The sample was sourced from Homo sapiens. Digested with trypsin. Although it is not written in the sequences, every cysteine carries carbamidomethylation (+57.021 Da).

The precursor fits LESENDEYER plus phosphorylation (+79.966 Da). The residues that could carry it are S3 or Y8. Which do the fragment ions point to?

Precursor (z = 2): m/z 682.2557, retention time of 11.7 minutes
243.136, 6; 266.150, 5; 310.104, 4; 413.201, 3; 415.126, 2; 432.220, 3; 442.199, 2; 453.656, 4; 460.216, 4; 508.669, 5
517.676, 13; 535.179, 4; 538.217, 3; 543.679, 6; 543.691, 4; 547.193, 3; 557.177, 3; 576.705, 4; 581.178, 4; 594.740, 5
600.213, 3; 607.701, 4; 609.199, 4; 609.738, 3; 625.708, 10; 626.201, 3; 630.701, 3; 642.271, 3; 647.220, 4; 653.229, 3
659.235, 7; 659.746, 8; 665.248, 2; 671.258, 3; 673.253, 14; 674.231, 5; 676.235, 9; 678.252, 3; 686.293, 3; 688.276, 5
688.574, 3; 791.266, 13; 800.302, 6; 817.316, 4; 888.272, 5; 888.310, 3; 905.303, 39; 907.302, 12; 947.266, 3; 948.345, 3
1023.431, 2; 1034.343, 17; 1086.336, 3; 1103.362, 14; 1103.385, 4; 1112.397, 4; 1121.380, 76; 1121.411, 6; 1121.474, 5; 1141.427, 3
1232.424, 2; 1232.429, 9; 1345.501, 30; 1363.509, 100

For y7++ at 517.676, y6 at 905.303 and y7 at 1034.343, Y8 gives a match and placement on S3 gives none. site: Y8 | peptide: LESENDEY(+79.97)ER.

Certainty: near certain
Interpreted peaks:
b2 243.136
y7-H2O++ 508.669
y7++ 517.676
y3 547.193
y9++ 625.708
b6-NH3 671.258
precursor-H2O++ 673.253
y4 676.235
b6 688.276
y5 791.266
b7-NH3 800.302
b7 817.316
y6-NH3 888.272
y6 905.303
y7 1034.343
y8-H2O 1103.362
y8 1121.380
y9-H2O 1232.424
precursor 1363.509